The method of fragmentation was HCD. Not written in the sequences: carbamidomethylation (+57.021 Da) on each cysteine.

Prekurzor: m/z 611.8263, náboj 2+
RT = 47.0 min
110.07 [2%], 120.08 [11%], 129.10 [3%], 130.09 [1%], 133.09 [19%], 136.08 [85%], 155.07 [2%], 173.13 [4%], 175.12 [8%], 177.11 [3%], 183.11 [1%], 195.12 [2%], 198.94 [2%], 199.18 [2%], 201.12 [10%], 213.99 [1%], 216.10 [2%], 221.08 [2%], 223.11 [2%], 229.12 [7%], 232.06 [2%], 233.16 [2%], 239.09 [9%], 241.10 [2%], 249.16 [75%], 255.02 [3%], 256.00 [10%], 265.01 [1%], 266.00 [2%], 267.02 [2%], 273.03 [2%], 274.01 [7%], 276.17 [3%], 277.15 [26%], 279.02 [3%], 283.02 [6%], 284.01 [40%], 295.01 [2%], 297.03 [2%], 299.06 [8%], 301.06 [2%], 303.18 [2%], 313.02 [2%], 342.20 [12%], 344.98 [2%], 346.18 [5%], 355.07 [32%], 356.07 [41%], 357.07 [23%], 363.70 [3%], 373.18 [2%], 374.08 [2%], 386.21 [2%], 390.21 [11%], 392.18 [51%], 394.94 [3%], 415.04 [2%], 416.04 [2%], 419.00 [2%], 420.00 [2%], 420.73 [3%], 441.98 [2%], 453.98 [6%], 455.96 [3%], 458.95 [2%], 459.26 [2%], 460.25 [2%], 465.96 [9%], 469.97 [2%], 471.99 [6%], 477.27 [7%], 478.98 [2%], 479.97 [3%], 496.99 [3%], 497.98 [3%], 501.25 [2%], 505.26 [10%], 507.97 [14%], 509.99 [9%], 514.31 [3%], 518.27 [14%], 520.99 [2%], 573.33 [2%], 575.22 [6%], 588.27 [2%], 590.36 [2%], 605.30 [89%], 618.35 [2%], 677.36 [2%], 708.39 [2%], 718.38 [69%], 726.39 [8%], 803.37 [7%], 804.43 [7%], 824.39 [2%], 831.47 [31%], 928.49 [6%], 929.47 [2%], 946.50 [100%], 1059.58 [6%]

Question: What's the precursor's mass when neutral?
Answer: Result 1221.638 Da; calc: (m/z − 1.00728) × 2.

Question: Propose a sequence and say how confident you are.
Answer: YLDLLSQSQR
Conf.: 99%

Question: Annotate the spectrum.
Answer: y8 946.50 | y5 605.30 | immonium Y 136.08 | a2 249.16 | y6 718.38 | b3 392.18 | y7 831.47 | b2 277.15 | y4 518.27 | int. LDL 342.20 | y3 390.21 | int. LS 201.12 | b4 505.26 | y1 175.12 | a4 477.27 | int. LD 229.12 | y9 1059.58 | y8-H2O 928.49 | int. LS-CO 173.13 | y5-NH3 588.27 | y8-NH3 929.47 | a5 590.36 | b5 618.35 | y2 303.18 | y4-NH3 501.25 | y3-NH3 373.18 | int. SQ 216.10 | int. LS-H2O 183.11

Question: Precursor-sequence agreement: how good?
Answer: Computed m/z 611.8250, giving +2.2 ppm error.